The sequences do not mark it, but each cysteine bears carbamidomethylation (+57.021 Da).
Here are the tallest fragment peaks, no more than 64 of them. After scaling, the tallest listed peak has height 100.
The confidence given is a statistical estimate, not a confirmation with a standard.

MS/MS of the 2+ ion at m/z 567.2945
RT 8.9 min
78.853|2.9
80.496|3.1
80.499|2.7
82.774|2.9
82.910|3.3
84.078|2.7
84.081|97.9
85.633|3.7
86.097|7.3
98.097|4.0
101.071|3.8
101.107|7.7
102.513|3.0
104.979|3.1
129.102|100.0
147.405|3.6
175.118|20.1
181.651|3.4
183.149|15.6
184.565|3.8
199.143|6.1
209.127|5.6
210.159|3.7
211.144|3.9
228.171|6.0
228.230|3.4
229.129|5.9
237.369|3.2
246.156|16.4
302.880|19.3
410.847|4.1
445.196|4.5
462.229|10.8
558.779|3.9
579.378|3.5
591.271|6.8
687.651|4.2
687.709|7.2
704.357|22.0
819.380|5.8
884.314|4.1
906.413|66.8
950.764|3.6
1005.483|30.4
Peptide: KVSDLESEAR
Assignment confidence: very high, 99%
Elemental formula: C46H80N14O19
Mass error: +1.8 ppm
Share of listed intensity explained: 58%
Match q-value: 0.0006
Organism: Mus musculus
Observed mass: 1132.574 Da
Stretches of unproven order: S7-E8
What each peak is:
78.853|2.9 <n/a>
80.496|3.1 <n/a>
80.499|2.7 <n/a>
82.774|2.9 <n/a>
82.910|3.3 <n/a>
84.078|2.7 <n/a>
84.081|97.9 <imm. K-NH3>
85.633|3.7 <n/a>
86.097|7.3 <imm. L/I>
98.097|4.0 <n/a>
101.071|3.8 <n/a>
101.107|7.7 <a1>
102.513|3.0 <n/a>
104.979|3.1 <n/a>
129.102|100.0 <n/a>
147.405|3.6 <n/a>
175.118|20.1 <y1>
181.651|3.4 <n/a>
183.149|15.6 <n/a>
184.565|3.8 <n/a>
199.143|6.1 <n/a>
209.127|5.6 <n/a>
210.159|3.7 <b2-H2O>
211.144|3.9 <b2-NH3>
228.171|6.0 <b2>
228.230|3.4 <n/a>
229.129|5.9 <y2-NH3>
237.369|3.2 <n/a>
246.156|16.4 <y2>
302.880|19.3 <n/a>
410.847|4.1 <n/a>
445.196|4.5 <n/a>
462.229|10.8 <y4>
558.779|3.9 <precursor-NH3++>
579.378|3.5 <n/a>
591.271|6.8 <y5>
687.651|4.2 <n/a>
687.709|7.2 <n/a>
704.357|22.0 <y6>
819.380|5.8 <y7>
884.314|4.1 <n/a>
906.413|66.8 <y8>
950.764|3.6 <n/a>
1005.483|30.4 <y9>

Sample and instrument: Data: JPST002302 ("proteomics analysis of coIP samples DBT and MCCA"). Sample source (organism): Mus musculus. The sample: genotype: wild type; treatment: IgG control pull-down. Proteins were subjected to digestion with trypsin. Acquisition: HCD on Q Exactive.